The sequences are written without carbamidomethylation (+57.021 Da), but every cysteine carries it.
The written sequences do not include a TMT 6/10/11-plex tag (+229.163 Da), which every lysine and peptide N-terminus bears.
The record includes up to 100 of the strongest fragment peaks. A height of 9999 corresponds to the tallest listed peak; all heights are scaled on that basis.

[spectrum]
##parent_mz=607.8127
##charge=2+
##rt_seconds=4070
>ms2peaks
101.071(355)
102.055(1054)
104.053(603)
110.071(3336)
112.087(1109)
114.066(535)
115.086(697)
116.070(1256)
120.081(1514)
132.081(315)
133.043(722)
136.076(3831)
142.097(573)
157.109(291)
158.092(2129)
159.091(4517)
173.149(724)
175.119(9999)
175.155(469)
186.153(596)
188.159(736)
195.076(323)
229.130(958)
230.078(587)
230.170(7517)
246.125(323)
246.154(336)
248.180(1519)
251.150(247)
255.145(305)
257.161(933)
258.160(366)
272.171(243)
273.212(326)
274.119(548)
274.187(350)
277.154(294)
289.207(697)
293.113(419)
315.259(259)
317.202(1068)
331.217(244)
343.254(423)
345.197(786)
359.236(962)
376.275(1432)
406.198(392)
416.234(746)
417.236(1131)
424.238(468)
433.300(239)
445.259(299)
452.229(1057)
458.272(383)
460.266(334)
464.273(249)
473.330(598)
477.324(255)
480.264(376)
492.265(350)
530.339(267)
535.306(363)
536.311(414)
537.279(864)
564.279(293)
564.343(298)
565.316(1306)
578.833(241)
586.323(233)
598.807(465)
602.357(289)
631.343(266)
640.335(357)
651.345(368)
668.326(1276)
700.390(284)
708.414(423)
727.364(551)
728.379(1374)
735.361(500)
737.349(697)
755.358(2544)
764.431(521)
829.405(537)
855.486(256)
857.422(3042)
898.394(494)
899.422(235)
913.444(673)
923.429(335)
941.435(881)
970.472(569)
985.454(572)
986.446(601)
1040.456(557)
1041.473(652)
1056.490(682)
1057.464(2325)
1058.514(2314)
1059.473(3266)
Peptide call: SYGMSWVR [firm]
Modifications: only the fixed ones
Precursor mass error: -0.7 ppm
Share of listed intensity explained: 44%
Bonds covered: 6 of 7
Explained peaks: 104.05: Imm-M | 112.09: Imm-R-NH3 | 136.08: Imm-Y | 157.11: y1-H2O | 158.09: y1-NH3 | 159.09: Imm-W | 175.12: y1 | 230.17: cleaved tag | 257.16: y2-NH3 | 274.19: y2 | 289.21: a1 | 317.20: b1 | 460.27: y3 | 480.26: b2 | 598.81: precursor-H2O++ | 640.34: a4 | 668.33: b4 | 727.36: a5 | 735.36: y6 | 737.35: b5-H2O | 755.36: b5 | 913.44: a6 | 923.43: b6-H2O | 941.44: b6

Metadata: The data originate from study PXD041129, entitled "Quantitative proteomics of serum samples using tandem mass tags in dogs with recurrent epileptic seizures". Organism(s): Canis lupus. The sample: material: serum. Protease for the digest: trypsin. The data come from Q Exactive.